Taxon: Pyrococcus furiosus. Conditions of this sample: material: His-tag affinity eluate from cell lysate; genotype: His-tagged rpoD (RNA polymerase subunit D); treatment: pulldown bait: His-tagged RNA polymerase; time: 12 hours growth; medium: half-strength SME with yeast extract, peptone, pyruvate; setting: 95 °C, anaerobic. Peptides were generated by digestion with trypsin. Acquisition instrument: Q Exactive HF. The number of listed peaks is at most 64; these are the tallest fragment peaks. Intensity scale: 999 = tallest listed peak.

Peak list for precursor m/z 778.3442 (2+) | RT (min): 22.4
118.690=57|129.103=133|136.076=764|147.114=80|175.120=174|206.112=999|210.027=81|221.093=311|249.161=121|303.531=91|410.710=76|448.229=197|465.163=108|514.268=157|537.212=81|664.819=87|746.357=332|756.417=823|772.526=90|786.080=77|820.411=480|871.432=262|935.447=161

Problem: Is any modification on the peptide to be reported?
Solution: Yes, as follows: oxidation on M9.

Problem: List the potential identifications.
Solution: YGEDGVDPM(ox)KSWR (probable)

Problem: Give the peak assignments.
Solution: imm(Y) at 136.076, y1 at 175.120, b2 at 221.093, y6 2+ at 410.710, y3 at 448.229, b4 at 465.163, y6-CH4SO at 756.417, y6 at 820.411, y7 at 935.447

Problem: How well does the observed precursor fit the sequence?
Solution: theoretical_mz=778.3459; error=-2.2 ppm.

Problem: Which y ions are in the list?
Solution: y1, y3, y6 and y7.